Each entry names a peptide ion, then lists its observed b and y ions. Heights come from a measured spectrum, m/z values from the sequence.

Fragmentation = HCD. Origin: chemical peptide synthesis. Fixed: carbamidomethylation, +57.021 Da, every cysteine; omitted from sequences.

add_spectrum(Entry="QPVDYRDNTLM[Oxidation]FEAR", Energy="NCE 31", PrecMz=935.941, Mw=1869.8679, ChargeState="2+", ions=[(175.119, 236, "y1"), (246.156, 443, "y2"), (325.187, 22, "b3"), (375.199, 30, "y3"), (522.267, 39, "y4"), (634.806, 25, "y10++"), (716.338, 999, "y11++"), (759.378, 42, "b6"), (773.851, 44, "y12++"), (823.386, 51, "y13++"), (871.912, 37, "y14++"), (874.405, 174, "b7"), (883.434, 23, "y7"), (997.477, 90, "y8"), (1112.504, 54, "y9"), (1268.605, 26, "y10"), (1431.669, 24, "y11"), (1625.726, 28, "b13")])

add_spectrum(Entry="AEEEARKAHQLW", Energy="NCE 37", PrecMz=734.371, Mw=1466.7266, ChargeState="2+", ions=[(201.087, 809, "b2"), (205.097, 469, "y1"), (511.754, 999, "b9++"), (575.784, 452, "b10++"), (632.326, 367, "b11++"), (686.310, 490, "b6"), (814.405, 493, "b7"), (885.442, 581, "b8"), (1022.501, 954, "b9")])

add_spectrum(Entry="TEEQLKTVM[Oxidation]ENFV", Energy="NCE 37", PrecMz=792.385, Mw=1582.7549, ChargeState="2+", ions=[(118.086, 28, "y1"), (231.098, 999, "b2"), (265.155, 339, "y2"), (360.140, 281, "b3"), (488.199, 247, "b4"), (538.768, 24, "b9++"), (601.283, 164, "b5"), (729.378, 68, "b6"), (830.425, 130, "b7"), (929.494, 91, "b8"), (1076.529, 20, "b9"), (1319.615, 29, "b11")])